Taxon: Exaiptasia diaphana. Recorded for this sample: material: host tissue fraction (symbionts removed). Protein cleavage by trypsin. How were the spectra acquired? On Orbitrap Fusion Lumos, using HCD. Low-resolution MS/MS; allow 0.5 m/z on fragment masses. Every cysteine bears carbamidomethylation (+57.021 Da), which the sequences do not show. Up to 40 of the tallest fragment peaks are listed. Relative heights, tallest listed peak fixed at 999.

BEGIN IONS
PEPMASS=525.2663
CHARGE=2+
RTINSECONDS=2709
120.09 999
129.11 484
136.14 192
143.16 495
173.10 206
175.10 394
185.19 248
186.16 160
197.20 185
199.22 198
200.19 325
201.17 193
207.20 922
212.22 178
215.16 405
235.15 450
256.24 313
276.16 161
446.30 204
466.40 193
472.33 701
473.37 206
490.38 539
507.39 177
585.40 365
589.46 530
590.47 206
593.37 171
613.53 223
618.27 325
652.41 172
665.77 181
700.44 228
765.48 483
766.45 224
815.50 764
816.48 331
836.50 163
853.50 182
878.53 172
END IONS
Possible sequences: {"SFDDLPSIR": 0.99}
Mods: none; Formula: C46H72N12O16; Error: -0.8 ppm; Backbone bonds with an ion: 5 of 8; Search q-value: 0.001; Source protein: Uncharacterized protein (A0A913YK56); Taxon: Exaiptasia diaphana; Precursor neutral mass: 1048.518 Da
Peaks accounted for:
120.09: immonium F
175.10: y1
207.20: a2
235.15: b2
472.33: y4
473.37: y4 iso1
585.40: y5
700.44: y6
815.50: y7
816.48: y7 iso1